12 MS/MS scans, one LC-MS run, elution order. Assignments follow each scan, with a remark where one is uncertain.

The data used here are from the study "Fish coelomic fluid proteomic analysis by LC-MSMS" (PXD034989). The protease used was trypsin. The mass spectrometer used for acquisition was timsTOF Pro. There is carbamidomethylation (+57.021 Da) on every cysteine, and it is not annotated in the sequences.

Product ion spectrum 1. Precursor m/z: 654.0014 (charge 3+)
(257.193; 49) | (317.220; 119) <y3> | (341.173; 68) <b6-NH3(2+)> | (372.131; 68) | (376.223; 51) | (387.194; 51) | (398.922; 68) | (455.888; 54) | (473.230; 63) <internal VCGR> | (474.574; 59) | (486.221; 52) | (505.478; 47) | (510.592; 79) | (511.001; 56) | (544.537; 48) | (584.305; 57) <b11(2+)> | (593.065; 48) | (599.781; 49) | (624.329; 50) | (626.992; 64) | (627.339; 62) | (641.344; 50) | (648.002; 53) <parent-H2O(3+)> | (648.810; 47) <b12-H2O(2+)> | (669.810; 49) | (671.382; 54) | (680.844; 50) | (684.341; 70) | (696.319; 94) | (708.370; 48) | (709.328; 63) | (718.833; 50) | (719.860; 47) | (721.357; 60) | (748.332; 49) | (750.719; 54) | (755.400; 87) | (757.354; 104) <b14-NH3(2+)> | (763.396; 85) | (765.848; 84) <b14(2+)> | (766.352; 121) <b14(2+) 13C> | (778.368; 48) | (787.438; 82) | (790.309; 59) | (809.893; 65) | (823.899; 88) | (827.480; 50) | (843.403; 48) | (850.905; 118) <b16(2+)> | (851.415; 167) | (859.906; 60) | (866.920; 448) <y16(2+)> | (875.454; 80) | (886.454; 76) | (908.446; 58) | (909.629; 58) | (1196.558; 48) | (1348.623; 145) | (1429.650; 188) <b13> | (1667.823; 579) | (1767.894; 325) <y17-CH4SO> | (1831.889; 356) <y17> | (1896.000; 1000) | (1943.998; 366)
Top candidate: KVCGRPPVTDGM[+15.9949]DTLGLK (90%)
Modified residues: oxidation on M12
Molecular formula: C82H142N24O27S2
Monoisotopic mass: 1958.9918 Da
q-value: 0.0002
Order taken from the database: C3-G11, M12-D13, L17-K18

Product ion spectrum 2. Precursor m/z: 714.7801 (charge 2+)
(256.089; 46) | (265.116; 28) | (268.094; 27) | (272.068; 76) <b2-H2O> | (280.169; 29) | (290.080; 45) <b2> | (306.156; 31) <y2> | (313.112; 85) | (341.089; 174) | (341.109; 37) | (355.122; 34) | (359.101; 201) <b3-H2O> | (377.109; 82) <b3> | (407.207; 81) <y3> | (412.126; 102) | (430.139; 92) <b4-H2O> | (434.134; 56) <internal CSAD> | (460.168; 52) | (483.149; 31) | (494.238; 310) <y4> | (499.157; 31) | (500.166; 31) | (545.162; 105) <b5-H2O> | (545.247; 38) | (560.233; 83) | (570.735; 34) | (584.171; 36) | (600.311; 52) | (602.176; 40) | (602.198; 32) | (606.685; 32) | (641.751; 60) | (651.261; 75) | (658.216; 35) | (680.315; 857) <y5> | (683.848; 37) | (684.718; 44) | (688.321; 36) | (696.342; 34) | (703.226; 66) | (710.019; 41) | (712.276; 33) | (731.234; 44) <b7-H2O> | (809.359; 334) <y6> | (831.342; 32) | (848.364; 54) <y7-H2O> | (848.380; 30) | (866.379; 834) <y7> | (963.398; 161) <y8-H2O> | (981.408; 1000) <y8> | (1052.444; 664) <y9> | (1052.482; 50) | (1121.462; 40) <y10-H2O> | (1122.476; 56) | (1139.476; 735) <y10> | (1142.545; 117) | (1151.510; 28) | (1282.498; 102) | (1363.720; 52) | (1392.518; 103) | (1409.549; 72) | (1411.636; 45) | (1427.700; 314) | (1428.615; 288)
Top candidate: ECSADGEWSTMR (99%)
Modified residues: only the fixed ones
Molecular formula: C56H85N17O23S2
Monoisotopic mass: 1427.5446 Da
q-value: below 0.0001
From protein: C3/C5 convertase (nudt8, A0A673ZXK2)
Order taken from the database: E1-C2, M11-R12

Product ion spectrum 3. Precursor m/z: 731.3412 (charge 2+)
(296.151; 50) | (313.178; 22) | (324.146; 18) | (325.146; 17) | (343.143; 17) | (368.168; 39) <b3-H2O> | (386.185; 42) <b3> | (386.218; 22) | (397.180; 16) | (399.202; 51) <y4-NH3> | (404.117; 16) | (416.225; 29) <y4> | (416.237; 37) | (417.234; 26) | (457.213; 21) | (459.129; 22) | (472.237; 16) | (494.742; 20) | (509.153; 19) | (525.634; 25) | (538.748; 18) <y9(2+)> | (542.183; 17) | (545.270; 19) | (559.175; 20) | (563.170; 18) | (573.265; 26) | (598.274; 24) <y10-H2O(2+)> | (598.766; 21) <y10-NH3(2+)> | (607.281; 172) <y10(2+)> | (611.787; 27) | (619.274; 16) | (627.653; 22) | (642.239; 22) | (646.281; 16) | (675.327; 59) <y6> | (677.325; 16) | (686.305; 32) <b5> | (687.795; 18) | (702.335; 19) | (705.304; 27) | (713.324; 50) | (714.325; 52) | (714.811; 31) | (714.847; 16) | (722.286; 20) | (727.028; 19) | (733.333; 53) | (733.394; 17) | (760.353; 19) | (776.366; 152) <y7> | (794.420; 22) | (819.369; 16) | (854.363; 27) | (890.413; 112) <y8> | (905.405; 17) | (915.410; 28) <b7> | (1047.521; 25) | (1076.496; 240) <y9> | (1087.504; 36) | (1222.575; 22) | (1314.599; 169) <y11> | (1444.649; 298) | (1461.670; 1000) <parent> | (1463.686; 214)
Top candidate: FTHWNTQMPGSR (99%)
Modified residues: none
Molecular formula: C64H92N20O18S
Monoisotopic mass: 1460.6619 Da
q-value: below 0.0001
Order taken from the database: P9-R12

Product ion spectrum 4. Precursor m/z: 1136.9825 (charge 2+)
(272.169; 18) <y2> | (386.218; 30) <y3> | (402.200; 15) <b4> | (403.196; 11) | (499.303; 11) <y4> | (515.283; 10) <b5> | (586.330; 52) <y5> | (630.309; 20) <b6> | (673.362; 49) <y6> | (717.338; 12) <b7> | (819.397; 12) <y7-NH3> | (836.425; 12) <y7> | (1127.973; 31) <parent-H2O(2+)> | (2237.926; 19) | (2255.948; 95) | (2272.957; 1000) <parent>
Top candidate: STNVLDSTCNDDDYSSINPR (99%)
Modified residues: only the fixed ones
Molecular formula: C90H141N27O40S
Monoisotopic mass: 2271.9550 Da
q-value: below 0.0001
From protein: Serum albumin 2-like (LOC115200616, A0A673XG41)
Order taken from the database: S1-V4, T8-D13, P19-R20

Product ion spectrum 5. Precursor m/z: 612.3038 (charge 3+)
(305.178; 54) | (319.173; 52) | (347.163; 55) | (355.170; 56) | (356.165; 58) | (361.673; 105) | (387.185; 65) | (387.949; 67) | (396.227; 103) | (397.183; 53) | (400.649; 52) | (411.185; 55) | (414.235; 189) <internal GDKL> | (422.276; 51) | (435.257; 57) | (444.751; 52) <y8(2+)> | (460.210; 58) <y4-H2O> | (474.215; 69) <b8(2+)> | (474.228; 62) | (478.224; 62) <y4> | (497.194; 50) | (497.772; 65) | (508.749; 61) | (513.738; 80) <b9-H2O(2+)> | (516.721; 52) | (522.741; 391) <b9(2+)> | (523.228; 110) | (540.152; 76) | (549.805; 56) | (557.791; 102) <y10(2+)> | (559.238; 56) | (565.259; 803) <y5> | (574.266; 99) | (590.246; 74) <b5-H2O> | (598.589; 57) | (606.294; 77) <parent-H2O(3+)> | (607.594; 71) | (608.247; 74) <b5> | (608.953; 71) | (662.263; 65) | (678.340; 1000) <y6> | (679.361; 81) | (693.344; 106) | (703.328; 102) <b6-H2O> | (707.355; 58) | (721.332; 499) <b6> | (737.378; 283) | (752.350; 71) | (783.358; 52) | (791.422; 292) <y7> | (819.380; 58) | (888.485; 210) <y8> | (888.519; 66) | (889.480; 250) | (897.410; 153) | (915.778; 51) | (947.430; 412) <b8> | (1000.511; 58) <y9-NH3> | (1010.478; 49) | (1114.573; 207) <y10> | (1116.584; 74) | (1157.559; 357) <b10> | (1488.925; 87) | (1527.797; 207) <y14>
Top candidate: FCGDKLPEPIISTDSR (90%); alternatively FCGDKIPEPILSTDSR (10%)
The sequence fits with Ile and with Leu.
Modified residues: only the fixed ones
Molecular formula: C79H127N21O27S
Monoisotopic mass: 1833.8931 Da
Order taken from the database: F1-C2, G3-K5, P7-E8, T13-R16

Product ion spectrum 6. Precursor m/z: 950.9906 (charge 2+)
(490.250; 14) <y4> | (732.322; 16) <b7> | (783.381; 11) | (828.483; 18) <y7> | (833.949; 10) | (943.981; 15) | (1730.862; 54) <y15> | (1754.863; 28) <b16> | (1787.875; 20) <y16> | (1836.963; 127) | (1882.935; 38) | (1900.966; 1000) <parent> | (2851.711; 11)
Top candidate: LGPM[+15.9949]STELNNPLKDIDK (90%)
Modified residues: oxidation on M4
Molecular formula: C81H137N21O29S
Monoisotopic mass: 1899.9612 Da
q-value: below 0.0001
Order taken from the database: P3-E7, L8-N10, P11-K13, D14-D16

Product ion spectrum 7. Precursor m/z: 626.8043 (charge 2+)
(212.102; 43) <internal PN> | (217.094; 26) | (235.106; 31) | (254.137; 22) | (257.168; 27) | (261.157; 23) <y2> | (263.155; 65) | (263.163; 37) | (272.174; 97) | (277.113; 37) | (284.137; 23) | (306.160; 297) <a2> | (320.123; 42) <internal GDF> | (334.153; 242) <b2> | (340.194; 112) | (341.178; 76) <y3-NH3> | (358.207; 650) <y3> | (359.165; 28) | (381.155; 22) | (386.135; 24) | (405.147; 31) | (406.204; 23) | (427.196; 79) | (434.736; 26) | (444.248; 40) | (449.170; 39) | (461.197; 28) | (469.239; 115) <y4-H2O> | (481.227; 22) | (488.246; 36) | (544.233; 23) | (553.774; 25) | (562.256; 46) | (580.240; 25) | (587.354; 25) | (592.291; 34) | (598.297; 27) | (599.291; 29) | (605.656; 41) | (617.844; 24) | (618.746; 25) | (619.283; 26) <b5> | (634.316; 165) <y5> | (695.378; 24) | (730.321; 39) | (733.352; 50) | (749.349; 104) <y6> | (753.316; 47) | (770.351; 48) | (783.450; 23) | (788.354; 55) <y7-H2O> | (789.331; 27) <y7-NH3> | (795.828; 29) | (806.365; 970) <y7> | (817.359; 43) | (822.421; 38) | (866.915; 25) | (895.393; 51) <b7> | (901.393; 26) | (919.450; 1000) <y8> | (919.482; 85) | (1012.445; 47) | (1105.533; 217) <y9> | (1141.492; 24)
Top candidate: FWIGDFEPNK (99%)
Modified residues: none
Molecular formula: C61H81N13O16
Monoisotopic mass: 1251.5924 Da
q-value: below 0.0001
From protein: Beta-2-glycoprotein 1 (APOH, A0A674BMF0)
Order taken from the database: F6-E7, N9-K10

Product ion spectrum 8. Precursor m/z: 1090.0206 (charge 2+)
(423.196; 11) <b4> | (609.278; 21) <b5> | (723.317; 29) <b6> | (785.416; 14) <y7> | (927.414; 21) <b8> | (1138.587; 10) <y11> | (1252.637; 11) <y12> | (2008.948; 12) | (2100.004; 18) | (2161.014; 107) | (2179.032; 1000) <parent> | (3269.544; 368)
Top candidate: GDHLWNGFNGPAQVSSAFFK (90%)
Modified residues: none
Molecular formula: C101H139N27O28
Monoisotopic mass: 2178.0283 Da
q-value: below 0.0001
From protein: Hemopexin (hpxb, A0A674EBN8)
Order taken from the database: G1-L4, G7-F8, G10-Q13, V14-K20

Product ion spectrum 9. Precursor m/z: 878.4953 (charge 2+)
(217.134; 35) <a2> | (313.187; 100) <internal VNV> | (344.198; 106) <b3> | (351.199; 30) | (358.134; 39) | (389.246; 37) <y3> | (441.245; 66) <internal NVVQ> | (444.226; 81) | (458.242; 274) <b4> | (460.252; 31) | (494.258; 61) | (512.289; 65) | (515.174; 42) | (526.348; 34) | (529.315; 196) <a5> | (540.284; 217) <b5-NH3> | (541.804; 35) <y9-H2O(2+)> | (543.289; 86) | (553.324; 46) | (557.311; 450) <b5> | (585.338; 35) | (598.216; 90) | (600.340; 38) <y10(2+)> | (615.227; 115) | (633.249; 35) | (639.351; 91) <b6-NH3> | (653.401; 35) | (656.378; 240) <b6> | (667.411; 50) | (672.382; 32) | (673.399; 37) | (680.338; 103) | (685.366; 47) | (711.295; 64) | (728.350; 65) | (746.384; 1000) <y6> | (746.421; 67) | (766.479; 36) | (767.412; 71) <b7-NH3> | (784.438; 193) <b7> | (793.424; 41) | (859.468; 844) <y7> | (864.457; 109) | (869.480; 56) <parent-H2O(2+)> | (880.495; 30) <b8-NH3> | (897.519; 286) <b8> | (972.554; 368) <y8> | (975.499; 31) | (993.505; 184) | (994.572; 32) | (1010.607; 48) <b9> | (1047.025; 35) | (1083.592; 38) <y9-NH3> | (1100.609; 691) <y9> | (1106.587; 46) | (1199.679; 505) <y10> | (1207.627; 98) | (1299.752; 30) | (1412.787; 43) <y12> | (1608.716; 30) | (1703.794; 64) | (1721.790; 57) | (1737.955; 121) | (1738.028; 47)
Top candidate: MIVNVVQILPMETLR (99%)
Modified residues: none
Molecular formula: C78H138N20O21S2
Monoisotopic mass: 1754.9787 Da
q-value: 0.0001
Order taken from the database: M1-V3, P10-E12, T13-R15

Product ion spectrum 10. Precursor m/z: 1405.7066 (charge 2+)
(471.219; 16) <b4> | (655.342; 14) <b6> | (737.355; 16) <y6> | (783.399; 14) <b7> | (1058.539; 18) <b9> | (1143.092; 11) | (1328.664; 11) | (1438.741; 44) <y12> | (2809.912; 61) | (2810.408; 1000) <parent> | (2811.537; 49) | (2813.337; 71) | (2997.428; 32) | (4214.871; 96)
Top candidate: NQVELAQFQNTVPQYVTLAEGFWK (90%)
Modified residues: none
Molecular formula: C130H192N32O38
Monoisotopic mass: 2809.4075 Da
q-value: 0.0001
Order taken from the database: N1-E4, L5-A6, F8-Q9, N10-V12, P13-L18, A19-K24

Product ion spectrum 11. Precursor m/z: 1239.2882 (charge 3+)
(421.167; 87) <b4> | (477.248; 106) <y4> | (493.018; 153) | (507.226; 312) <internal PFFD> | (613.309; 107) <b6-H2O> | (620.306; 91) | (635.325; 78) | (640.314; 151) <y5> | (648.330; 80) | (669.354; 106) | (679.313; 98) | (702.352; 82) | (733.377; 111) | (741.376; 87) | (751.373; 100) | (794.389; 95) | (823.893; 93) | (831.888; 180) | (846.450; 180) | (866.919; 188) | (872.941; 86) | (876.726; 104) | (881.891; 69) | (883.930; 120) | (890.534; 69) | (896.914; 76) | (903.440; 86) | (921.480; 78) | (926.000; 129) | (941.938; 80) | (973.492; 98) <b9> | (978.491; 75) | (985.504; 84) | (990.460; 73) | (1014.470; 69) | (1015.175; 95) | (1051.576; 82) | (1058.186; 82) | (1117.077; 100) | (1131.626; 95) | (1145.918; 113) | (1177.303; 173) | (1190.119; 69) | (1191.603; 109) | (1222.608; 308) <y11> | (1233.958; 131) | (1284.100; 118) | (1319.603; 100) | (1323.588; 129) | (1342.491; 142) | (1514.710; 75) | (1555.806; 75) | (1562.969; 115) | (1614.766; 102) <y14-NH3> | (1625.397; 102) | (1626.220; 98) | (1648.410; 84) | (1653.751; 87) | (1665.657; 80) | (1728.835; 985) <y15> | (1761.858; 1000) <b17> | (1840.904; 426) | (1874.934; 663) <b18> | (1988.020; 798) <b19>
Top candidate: SFGEPLTLQELDTSSGVLLPFFDPDTGIVYLCGK (60%)

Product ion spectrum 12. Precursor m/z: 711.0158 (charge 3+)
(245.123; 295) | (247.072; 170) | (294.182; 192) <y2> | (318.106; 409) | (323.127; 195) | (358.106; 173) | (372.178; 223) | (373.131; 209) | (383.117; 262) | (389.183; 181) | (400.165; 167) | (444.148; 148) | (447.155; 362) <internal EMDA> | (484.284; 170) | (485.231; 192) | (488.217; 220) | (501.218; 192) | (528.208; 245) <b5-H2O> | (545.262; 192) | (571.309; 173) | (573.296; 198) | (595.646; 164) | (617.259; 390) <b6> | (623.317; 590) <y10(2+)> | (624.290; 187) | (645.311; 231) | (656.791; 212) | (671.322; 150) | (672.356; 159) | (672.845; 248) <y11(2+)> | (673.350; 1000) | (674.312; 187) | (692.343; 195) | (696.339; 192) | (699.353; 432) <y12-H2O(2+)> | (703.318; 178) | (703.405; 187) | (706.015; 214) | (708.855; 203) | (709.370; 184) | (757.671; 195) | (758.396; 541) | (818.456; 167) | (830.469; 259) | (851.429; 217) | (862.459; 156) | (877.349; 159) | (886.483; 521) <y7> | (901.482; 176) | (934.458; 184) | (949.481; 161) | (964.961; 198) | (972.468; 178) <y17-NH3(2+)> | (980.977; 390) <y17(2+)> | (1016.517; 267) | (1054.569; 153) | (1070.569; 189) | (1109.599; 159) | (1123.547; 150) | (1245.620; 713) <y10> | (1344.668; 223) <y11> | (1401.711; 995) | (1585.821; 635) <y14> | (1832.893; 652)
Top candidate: GLEMDAVAVTEEGKPYFFK (90%)
Modified residues: none
Molecular formula: C98H147N21O30S
Monoisotopic mass: 2130.0343 Da
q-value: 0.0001
From protein: Hemopexin (hpxa, A0A673WES4)
Order taken from the database: G1-L2, E3-D5, V7-A8, T10-E12, G13-F17, F18-K19